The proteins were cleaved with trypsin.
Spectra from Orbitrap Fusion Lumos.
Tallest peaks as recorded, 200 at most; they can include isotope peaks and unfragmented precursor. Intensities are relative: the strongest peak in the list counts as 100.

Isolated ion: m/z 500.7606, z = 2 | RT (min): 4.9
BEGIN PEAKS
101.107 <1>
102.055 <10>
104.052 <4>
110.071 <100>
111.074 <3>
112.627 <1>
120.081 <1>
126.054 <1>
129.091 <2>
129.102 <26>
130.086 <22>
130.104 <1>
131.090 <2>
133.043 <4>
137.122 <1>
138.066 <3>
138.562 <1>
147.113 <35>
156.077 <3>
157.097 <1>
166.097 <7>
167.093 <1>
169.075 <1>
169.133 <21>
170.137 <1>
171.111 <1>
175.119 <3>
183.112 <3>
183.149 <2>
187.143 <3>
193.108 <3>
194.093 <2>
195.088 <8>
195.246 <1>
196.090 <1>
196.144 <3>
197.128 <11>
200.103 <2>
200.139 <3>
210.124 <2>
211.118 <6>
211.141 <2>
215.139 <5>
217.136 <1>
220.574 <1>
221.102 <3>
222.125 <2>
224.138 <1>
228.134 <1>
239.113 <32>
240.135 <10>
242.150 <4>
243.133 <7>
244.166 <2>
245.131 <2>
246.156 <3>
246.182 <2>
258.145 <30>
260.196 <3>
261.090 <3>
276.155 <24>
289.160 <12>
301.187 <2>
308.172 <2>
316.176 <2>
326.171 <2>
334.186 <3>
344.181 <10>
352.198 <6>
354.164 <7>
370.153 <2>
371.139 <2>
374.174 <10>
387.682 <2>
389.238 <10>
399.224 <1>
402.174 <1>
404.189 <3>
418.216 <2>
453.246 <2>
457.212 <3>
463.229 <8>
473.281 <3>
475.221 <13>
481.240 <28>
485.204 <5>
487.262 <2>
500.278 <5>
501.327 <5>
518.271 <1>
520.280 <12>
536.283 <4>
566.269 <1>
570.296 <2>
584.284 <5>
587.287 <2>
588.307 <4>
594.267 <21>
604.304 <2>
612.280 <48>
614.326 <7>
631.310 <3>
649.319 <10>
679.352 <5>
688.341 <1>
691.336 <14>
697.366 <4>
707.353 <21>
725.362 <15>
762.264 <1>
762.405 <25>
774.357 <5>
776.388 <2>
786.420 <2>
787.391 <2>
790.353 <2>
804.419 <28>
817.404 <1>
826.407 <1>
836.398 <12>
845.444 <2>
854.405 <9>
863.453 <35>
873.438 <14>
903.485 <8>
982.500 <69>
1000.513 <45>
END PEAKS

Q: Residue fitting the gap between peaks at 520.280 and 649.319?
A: Subtraction gives 129.039, which matches the residue mass of glutamate (E) (129.043).

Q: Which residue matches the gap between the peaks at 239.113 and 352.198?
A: Observed 113.085, residue mass 113.084, matched to leucine or isoleucine (L/I).

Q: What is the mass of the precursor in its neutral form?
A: 999.507 Da, which is the difference m/z − 1.00728 multiplied by 2.

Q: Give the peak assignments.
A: 147.11 y1 +K; 276.16 y2 +E; 389.24 y3 +I; 520.28 y4 +M; 649.32 y5 +E; 762.41 y6 +I; 863.45 y7 +T; 239.11 b2 +HT; 352.20 b3 +I; 481.24 b4 +E; 612.28 b5 +M; 725.36 b6 +I; 854.41 b7 +E; 129.10 y1-H2O; 130.09 y1-NH3; 258.15 y2-H2O; 631.31 y5-H2O; 845.44 y7-H2O; 221.10 b2-H2O; 334.19 b3-H2O; 463.23 b4-H2O; 594.27 b5-H2O; 707.35 b6-H2O; 836.40 b7-H2O; 211.12 a2; 453.25 a4; 584.28 a5; 697.37 a6; 826.41 a7; 1000.51 prec; 187.14 TI-CO internal; 197.13 TI-H2O internal; 215.14 TI internal; 217.14 MI-CO internal; 243.13 IE internal; 245.13 MI internal; 261.09 EM internal; 326.17 TIE-H2O internal; 344.18 TIE internal; 374.17 IEM internal; 475.22 TIEM internal; 101.11 Imm-K; 102.06 Imm-E; 104.05 Imm-M; 110.07 Imm-H; 111.07 Imm-H 13C; 130.10 y1-H2O 13C; 131.09 y1-NH3 13C

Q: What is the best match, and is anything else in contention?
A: HTIEMIEK 99%

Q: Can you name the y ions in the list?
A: y1, y2, y3, y4, y5, y6 and y7.

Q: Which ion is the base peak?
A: m/z 110.071 represents Imm-H, namely the immonium ion of histidine.

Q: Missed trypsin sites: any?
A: None were missed.